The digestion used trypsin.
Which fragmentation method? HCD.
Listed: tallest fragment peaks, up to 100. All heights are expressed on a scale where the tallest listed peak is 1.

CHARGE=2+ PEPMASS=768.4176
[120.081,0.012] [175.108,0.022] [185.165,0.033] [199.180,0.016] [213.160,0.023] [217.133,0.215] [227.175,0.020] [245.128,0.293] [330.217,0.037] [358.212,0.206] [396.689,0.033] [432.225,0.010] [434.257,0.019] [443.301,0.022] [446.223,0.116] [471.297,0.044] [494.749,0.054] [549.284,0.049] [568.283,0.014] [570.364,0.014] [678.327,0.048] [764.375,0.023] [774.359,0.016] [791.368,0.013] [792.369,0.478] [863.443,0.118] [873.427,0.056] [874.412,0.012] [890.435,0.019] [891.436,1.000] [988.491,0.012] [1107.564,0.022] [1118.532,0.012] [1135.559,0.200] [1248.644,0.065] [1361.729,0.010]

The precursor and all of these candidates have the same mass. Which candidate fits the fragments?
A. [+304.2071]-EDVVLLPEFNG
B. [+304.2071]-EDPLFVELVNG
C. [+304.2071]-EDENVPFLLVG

Choice C, [+304.2071]-EDENVPFLLVG.

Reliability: 0.99
Fragment matches:
F immonium	120.081
y2	175.108
int. LV-CO	185.165
int. LL-CO	199.180
int. LV	213.160
int. PF-CO	217.133
int. LL	227.175
int. PF	245.128
int. PFL	358.212
b1	434.257
int. PFLL	471.297
b2	549.284
int. PFLLV	570.364
b3	678.327
a4	764.375
b4-H2O	774.359
b4	792.369
a5	863.443
b5-H2O	873.427
b5-NH3	874.412
b5	891.436
b6	988.491
a7	1107.564
b7-NH3	1118.532
b7	1135.559
b8	1248.644
b9	1361.729